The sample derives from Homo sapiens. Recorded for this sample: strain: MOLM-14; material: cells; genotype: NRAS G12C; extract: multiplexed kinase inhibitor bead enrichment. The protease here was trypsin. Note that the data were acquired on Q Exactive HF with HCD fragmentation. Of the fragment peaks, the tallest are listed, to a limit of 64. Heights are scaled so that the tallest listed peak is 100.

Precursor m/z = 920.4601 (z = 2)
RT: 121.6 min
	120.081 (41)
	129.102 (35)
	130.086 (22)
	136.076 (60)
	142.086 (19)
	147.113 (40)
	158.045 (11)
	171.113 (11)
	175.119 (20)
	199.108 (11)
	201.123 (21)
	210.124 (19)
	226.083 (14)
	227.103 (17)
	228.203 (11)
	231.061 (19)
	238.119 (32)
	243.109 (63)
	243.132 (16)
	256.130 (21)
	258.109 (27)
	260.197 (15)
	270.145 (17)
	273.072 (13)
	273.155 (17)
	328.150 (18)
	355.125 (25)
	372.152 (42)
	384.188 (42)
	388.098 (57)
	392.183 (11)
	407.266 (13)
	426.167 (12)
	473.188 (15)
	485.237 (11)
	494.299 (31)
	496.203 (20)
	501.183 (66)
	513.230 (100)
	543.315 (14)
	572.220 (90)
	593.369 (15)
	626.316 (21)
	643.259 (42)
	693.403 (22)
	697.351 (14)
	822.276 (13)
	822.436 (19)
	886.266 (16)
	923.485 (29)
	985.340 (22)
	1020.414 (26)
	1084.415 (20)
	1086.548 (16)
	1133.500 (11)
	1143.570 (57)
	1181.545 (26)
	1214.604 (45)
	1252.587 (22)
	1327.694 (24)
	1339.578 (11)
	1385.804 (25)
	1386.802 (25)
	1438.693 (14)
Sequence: [+42.0106]-VNQELAGYTGGDVSFIK (probable, 90%)
Mods: acetylation on the N-terminus
Formula: C82H126N20O28
Theoretical neutral mass: 1838.9050 Da
Explained intensity: 52%
Cleavages seen: 14 of 16
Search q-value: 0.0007
Protein match: Sorting and assembly machinery component 50 homolog (SAMM50, Q9Y512)
Species: Homo sapiens
Neutral mass: 1838.906 Da
Stretches of unproven order: G10-D12
Interpreted peaks: [(120.08, "immonium F"), (129.10, "y1-H2O"), (130.09, "y1-NH3"), (136.08, "immonium Y"), (142.09, "b1"), (147.11, "y1"), (238.12, "b2-H2O"), (243.11, "int(NQ)"), (243.13, "int(EL)"), (256.13, "b2"), (258.11, "int(QE)"), (260.20, "y2"), (372.15, "int(NQE)"), (384.19, "b3"), (407.27, "y3"), (485.24, "a4"), (494.30, "y4"), (496.20, "b4-NH3"), (513.23, "b4"), (593.37, "y5"), (626.32, "b5"), (697.35, "b6"), (822.44, "y8"), (923.49, "y9"), (1086.55, "y10"), (1143.57, "y11"), (1214.60, "y12"), (1327.69, "y13")]